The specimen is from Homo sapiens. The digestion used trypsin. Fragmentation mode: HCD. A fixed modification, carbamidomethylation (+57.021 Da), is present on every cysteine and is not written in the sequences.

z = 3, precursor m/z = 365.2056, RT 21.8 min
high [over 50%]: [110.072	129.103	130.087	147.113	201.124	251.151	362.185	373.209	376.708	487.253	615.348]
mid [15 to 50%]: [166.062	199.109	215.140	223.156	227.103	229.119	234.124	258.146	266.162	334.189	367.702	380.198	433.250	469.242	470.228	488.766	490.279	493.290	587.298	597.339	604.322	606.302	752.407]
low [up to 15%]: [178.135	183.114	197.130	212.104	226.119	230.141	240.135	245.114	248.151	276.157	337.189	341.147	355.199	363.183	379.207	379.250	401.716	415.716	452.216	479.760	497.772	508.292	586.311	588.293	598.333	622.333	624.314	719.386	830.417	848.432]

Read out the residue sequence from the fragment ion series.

The precursor sits at m/z 365.2056 with charge 3+, so the neutral mass is 1092.595 Da.

y-ion series, C-terminus onward, starting at 19.018 (water plus a proton):
y1 147.113: +128.095 = K
y2 276.157: +129.044 = E
y3 373.209: +97.052 = P
y4 487.253: +114.044 = N
y5 615.348: +128.095 = K
y6 752.407: +137.059 = H
End of the y ladder to MH+: 341.20 = a gap of unknown composition

What the steps support is [341.20 Da]HKNPEK; they leave the rest open.

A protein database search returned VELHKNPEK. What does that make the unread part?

- VEL: calculated 341.195, observed 341.20
The whole peptide comes to 1092.593 Da, against 1092.595 measured.

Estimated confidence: high, 99%
Assigned peaks: 110.072 = immonium H, 129.103 = y1-H2O, 130.087 = y1-NH3, 147.113 = y1, 199.109 = int(PE-CO), 201.124 = a2, 212.104 = int(NP), 223.156 = int(LH-CO), 227.103 = int(PE), 229.119 = b2, 240.135 = b4^2+, 251.151 = int(LH), 258.146 = y2-H2O, 266.162 = int(HK), 276.157 = y2, 341.147 = int(NPE), 355.199 = y3-H2O, 367.702 = y6-H2O^2+, 373.209 = y3, 376.708 = y6^2+, 433.250 = y7^2+, 469.242 = y4-H2O, 470.228 = y4-NH3, 487.253 = y4, 488.766 = y8-H2O^2+, 493.290 = int(LHKN), 497.772 = y8^2+, 508.292 = int(ELHK), 597.339 = y5-H2O, 615.348 = y5, 752.407 = y6